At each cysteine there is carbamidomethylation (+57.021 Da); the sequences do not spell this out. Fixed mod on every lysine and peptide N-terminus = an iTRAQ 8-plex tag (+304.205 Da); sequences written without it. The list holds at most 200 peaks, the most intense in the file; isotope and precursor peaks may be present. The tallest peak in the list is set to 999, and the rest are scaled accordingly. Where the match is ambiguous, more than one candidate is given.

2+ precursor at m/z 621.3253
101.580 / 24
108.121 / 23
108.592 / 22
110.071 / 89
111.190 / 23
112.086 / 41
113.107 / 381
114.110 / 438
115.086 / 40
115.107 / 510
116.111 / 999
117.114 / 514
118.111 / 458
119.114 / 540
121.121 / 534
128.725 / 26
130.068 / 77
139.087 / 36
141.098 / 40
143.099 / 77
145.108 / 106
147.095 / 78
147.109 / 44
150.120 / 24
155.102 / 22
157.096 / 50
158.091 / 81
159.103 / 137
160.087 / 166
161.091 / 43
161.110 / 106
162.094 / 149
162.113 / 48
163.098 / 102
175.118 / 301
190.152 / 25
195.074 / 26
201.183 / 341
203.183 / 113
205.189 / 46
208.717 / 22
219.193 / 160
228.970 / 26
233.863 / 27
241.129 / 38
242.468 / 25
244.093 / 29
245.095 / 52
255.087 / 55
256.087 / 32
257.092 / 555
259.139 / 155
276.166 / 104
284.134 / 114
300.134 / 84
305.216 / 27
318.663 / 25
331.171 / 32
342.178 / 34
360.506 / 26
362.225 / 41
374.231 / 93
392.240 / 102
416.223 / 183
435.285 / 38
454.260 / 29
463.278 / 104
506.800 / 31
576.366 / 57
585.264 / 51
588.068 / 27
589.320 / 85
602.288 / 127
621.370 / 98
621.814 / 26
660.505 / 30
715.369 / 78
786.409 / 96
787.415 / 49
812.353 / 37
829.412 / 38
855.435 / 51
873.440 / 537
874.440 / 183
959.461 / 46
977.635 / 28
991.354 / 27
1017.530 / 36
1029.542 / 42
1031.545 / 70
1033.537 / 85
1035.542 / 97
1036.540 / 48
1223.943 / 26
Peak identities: y1 (175.118); y2 (276.166); b1 (392.240); b2 (463.278); b3 (576.366); y1-NH3 (158.091); y2-NH3 (259.139); y4-CH4SO (416.223); y6-CH4SO (602.288); y7-CH4SO (715.369); y8-CH4SO (786.409); a2 (435.285); prec-CH4SO^2 (589.320); imm R-NH3 (112.086); reporter (113.107); reporter (114.110); reporter (115.107); reporter (116.111); reporter (117.114); reporter (118.111); reporter (119.114); reporter (121.121); y8-CH4SO 13C (787.415)
Rank 1: SAIGEGM(ox)TR (confidence 98%)
Molecular formula: C43[13C]7H88N15[15N]O18S
Calculated mass: 1240.6388 Da
Precursor error: -2.2 ppm
Matched intensity: 53%
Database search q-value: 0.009
Organism: Phaeodactylum tricornutum
Stretches of unproven order: G4-M7

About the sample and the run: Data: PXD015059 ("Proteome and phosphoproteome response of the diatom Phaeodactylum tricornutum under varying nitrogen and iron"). The sample material stems from Phaeodactylum tricornutum. Digestion of the proteins employed trypsin. Spectra from LTQ Orbitrap Velos.